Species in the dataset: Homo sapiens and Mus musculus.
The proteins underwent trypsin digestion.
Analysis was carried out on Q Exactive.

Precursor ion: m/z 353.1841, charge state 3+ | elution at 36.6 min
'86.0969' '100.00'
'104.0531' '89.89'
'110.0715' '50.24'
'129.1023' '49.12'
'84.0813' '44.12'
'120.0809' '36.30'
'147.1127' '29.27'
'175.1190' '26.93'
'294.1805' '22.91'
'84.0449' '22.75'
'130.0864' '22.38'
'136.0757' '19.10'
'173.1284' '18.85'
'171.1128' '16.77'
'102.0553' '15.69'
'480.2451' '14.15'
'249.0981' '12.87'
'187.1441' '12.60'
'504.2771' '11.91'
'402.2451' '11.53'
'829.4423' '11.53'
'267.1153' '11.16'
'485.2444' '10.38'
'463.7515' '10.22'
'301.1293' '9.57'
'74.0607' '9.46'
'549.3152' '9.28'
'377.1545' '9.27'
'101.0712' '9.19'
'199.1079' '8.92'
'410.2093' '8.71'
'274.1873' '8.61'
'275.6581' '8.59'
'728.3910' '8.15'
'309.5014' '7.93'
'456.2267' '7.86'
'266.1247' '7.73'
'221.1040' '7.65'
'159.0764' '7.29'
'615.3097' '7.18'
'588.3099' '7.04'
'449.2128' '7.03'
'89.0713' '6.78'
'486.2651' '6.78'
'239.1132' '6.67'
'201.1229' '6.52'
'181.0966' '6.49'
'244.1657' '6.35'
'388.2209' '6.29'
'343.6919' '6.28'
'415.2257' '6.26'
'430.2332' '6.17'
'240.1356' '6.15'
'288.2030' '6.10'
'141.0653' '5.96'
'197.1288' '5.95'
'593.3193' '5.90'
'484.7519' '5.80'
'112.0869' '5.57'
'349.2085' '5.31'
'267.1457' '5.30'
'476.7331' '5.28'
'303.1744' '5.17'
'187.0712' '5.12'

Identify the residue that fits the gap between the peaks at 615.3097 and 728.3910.
The peaks are 113.0813 apart, matching leucine or isoleucine (L/I) with residue mass 113.0841.

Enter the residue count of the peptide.
The peptide has 9 residues.

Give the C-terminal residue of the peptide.
Lysine (K)

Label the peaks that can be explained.
74.0607	y1^2
84.0449	imm. E-H2O
84.0813	imm. K-NH3
86.0969	imm. L/I
102.0553	imm. E
104.0531	imm. M
110.0715	imm. H
129.1023	y1-H2O
130.0864	y1-NH3
147.1127	y1
309.5014	y8^3
349.2085	y3
415.2257	y7^2
463.7515	y8^2
486.2651	y4
615.3097	y5
728.3910	y6
829.4423	y7

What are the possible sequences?
MPTLEHTTK 99%